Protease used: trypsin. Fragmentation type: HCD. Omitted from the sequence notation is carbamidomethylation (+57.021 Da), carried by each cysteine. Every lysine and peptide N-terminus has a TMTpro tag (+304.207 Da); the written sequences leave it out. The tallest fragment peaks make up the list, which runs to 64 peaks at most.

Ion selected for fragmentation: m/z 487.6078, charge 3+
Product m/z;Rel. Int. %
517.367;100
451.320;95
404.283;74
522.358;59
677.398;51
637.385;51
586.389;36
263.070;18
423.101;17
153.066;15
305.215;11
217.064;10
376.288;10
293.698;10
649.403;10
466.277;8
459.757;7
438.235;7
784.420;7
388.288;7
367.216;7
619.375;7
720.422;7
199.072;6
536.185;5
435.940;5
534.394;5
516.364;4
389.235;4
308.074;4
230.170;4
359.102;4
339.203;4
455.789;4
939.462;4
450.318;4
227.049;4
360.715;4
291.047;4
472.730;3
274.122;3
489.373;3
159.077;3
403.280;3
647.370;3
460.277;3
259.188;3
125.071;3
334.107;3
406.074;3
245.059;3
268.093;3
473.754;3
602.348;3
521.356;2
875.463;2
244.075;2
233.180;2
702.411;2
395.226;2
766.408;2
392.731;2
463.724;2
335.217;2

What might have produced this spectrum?
VLCM[Oxidation]DAK (confidence 0.99)

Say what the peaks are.
451.320 y1, 522.358 y2, 637.385 y3, 784.420 y4, 472.730 y5 2+, 404.283 b1, 517.367 b2, 677.398 b3, 939.462 b5, 619.375 y3-H2O, 720.422 y4-CH4SO, 766.408 y4-H2O, 463.724 y5-H2O 2+, 875.463 b5-CH4SO, 376.288 a1, 489.373 a2, 649.403 a3, 466.277 precursor-CH4SO 3+, 263.070 internal-M[Oxidation]D, 274.122 internal-LC, 308.074 internal-CM[Oxidation], 334.107 internal-M[Oxidation]DA, 423.101 internal-CM[Oxidation]D, 536.185 internal-LCM[Oxidation]D, 305.215 whole tag